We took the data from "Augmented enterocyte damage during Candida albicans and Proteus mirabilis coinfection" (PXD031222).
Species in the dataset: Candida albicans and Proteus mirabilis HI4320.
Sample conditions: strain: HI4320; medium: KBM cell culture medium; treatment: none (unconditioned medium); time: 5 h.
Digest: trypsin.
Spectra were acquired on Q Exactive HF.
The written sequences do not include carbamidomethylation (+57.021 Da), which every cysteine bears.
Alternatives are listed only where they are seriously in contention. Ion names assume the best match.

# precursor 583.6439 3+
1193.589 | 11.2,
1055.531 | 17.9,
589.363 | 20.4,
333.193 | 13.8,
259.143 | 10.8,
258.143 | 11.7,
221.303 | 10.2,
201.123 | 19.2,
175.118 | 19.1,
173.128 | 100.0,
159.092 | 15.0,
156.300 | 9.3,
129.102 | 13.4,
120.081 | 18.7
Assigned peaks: 175.12: y1; 589.36: y5; 1055.53: y9; 201.12: b2; 259.14: y2-NH3; 173.13: a2; 258.14: LSG internal
Best match: SLSGIVHSYTDTLVTR
Match probability: 90%
Other candidates: none in contention
Elemental formula: C76H125N21O26; Theoretical neutral mass: 1747.9105 Da; Error: -0.3 ppm; Share of listed intensity explained: 68%; Bond coverage: 4 of 15; Organism: Proteus mirabilis; Observed mass: 1747.910 Da; Stretches of unproven order: S1-L2, S3-H7, S8-D11, T12-T15